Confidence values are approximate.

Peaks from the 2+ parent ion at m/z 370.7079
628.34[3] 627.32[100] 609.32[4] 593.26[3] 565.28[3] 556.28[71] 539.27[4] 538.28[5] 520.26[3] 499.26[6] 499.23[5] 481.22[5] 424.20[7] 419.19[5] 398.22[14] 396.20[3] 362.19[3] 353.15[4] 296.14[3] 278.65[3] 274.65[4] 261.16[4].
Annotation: 261.16 is y3; 398.22 is y4; 499.26 is y5; 556.28 is y6; 278.65 is y6++; 627.32 is y7; 538.28 is y6-H2O; 609.32 is y7-H2O; 362.19 is precursor-NH3++; 296.14 is internal GTH; 353.15 is internal GTHG
Call: LAGTHGGK (99%)
Mods: none; Formula: C31H53N11O10; Monoisotopic mass: 739.3977 Da; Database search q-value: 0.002; Measured neutral mass: 739.401 Da; Cleavage: one end was not made by the enzyme

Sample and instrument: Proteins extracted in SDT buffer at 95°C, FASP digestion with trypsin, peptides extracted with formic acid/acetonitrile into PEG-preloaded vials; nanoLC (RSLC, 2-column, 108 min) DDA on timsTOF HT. The digesting enzyme was trypsin. Which instrument? timsTOF HT.